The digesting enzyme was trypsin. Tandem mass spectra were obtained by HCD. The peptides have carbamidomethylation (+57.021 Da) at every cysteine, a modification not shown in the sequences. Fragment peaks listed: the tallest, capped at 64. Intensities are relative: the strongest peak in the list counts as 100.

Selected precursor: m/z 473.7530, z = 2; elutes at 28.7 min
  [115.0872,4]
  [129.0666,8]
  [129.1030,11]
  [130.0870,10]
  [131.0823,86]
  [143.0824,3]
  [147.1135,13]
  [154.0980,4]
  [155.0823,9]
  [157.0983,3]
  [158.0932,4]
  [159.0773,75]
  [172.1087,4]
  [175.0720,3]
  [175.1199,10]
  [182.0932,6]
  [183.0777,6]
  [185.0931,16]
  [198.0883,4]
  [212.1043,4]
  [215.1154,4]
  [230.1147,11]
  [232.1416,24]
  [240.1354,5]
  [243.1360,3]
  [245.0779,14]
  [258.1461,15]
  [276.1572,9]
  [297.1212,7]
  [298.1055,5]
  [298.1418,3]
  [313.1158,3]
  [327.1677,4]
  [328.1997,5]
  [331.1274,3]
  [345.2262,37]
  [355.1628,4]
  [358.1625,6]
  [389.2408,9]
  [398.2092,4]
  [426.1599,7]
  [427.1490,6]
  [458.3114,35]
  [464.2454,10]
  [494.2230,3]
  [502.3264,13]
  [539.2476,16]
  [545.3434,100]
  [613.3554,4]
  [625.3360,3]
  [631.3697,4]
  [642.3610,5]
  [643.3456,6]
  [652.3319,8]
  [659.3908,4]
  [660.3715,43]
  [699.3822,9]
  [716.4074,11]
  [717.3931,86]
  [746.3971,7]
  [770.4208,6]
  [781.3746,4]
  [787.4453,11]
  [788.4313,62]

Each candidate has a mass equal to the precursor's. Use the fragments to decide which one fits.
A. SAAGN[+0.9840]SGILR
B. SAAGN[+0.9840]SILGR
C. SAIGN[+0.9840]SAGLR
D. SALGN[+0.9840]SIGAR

Option: B; peptide: SAAGN[+0.9840]SILGR. Matching b and y ions: 8 for A, 10 for B, 4 for C and 3 for D.

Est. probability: 99%
Fragment assignments:
mz,ion
175.1199,y1
232.1416,y2
345.2262,y3
458.3114,y4
545.3434,y5
660.3715,y6
717.3931,y7
788.4313,y8
159.0773,b2
230.1147,b3
158.0932,y1-NH3
215.1154,y2-NH3
328.1997,y3-NH3
642.3610,y6-H2O
643.3456,y6-NH3
699.3822,y7-H2O
770.4208,y8-H2O
212.1043,b3-H2O
131.0823,a2
115.0872,int AA-CO
129.0666,int AG
143.0824,int AA
331.1274,int AGN[+0.9840]S
Looks chimeric with: QADELLEK (2+), giving y1 147.1135, y2 276.1572, y3 389.2408, y4 502.3264, y5 631.3697, y6 746.3971